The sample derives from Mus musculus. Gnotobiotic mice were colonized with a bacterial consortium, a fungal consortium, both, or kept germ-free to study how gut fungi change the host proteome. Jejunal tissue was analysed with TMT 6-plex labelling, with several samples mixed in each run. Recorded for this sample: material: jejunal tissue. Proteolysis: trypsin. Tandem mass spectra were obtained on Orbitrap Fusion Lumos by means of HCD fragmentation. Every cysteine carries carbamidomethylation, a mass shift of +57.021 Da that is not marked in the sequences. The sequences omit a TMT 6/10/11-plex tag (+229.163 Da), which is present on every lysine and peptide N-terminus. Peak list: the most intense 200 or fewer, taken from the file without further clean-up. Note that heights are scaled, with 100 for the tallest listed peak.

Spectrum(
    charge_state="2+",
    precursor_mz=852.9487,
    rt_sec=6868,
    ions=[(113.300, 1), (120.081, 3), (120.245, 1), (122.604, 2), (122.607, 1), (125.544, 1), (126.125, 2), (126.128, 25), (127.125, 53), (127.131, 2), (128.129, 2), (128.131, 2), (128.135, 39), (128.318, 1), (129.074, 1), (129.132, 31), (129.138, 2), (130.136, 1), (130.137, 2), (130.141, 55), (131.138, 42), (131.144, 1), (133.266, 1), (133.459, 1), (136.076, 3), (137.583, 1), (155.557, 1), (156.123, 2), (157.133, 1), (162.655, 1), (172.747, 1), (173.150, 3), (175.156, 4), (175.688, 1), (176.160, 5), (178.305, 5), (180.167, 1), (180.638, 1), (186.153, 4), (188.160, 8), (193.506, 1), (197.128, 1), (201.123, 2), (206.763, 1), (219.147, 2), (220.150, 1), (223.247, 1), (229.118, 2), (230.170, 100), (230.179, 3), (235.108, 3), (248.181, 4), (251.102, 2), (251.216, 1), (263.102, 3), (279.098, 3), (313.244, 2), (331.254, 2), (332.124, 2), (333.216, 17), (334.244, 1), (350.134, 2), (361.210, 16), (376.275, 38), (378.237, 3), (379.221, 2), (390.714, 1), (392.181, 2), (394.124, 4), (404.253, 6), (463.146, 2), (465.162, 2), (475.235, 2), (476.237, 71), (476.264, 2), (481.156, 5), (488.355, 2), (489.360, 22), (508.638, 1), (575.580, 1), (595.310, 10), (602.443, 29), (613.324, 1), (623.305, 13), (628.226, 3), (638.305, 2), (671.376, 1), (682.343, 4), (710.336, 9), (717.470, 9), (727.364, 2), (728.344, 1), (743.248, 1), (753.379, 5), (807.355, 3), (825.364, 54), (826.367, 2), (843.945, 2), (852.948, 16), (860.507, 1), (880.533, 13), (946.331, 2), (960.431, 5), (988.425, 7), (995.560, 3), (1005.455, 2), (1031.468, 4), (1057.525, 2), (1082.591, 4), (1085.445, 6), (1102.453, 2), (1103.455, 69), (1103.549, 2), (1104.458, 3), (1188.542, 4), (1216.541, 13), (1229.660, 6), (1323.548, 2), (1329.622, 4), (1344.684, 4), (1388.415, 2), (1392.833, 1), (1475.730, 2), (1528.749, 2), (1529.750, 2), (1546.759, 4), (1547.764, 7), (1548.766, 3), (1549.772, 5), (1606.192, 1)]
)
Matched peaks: y1 +K at 376.275 | y2 +L at 489.360 | y3 +L at 602.443 | y4 +D at 717.470 | y5 +Y at 880.533 | y6 +D at 995.560 | y7 +S at 1082.591 | y8 +F at 1229.660 | y9 +D at 1344.684 | b1 +M at 361.210 | b2 +D at 476.237 | b3 +F at 623.305 | b4 +S at 710.336 | b5 +D at 825.364 | b6 +Y at 988.425 | b7 +D at 1103.455 | b8 +L at 1216.541 | b9 +L at 1329.622 | b5-H2O at 807.355 | b7-H2O at 1085.445 | a1 at 333.216 | a3 at 595.310 | a4 at 682.343 | a6 at 960.431 | a8 at 1188.542 | precursor-H2O++ at 843.945 | precursor++ at 852.948 | int DL-CO at 201.123 | int DL at 229.118 | int FS at 235.108 | int DY-CO at 251.102 | int DF at 263.102 | int DY at 279.098 | int DFS-H2O at 332.124 | int DFS at 350.134 | int YDL at 392.181 | int DYD at 394.124 | int DFSD at 465.162 | int SDYD at 481.156 | immonium F at 120.081 | immonium Y at 136.076 | tag ion at 230.170 | tag reporter at 126.125 | tag reporter at 126.128 | tag reporter at 127.125 | tag reporter at 127.131 | tag reporter at 128.129 | tag reporter at 128.131 | tag reporter at 128.135 | tag reporter at 129.132 | tag reporter at 129.138 | tag reporter at 130.136 | tag reporter at 130.137 | tag reporter at 130.141 | tag reporter at 131.138 | tag reporter at 131.144 | b5 iso1 at 826.367 | b7 iso1 at 1104.458
Rank 1: MDFSDYDLLK
Chance of being right: 99%
Modified residues: only the fixed ones
Elemental formula: C72[13C]8H123N13[15N]2O23S
Precursor error: -1.0 ppm
Matched intensity: 85%
Cleavages seen: 9 of 9
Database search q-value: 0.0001
Precursor neutral mass: 1703.883 Da
Order not fixed by the main ion series: none